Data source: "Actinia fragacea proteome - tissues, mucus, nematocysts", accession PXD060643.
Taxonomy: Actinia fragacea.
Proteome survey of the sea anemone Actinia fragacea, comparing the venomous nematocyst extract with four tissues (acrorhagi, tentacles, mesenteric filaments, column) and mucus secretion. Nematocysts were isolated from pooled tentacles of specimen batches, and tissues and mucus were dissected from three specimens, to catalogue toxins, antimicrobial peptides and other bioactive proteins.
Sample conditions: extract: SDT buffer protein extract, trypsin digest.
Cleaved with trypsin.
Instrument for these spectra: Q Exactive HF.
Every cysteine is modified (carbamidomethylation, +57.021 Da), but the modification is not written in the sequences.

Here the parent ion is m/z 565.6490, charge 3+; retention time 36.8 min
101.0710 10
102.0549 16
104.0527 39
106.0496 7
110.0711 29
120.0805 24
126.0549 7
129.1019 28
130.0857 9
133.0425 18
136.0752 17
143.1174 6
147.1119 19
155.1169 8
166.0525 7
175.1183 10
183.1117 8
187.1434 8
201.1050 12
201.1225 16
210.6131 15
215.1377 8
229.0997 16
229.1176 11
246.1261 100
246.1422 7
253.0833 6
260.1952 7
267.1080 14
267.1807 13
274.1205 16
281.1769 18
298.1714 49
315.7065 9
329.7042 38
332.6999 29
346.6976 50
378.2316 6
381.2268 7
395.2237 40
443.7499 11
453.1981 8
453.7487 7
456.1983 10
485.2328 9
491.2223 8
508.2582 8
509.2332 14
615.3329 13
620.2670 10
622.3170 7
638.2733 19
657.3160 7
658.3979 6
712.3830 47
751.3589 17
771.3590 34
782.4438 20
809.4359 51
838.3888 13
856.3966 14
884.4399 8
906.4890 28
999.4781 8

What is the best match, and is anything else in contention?
MPIRPPPPPPPEEIK
Certainty: very high
Also possible: none

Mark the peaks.
y1 147.1119; y2 260.1952; y5 615.3329; y6 712.3830; y7 809.4359; y8 906.4890; y8(2+) 453.7487; y14(2+) 782.4438; b2 229.0997; b5(2+) 298.1714; b6(2+) 346.6976; b7(2+) 395.2237; b8(2+) 443.7499; y1-H2O 129.1019; y1-NH3 130.0857; a2 201.1050; internal PPEE 453.1981; internal PIRPPP 658.3979; imm(E) 102.0549; imm(M) 104.0527

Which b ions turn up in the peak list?
b2, b5, b6, b7 and b8.

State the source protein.
Son of sevenless homolog 1-like isoform X1 (LOC116302710, A0A6P8IN11, Actinia tenebrosa), residues 1188 to 1202.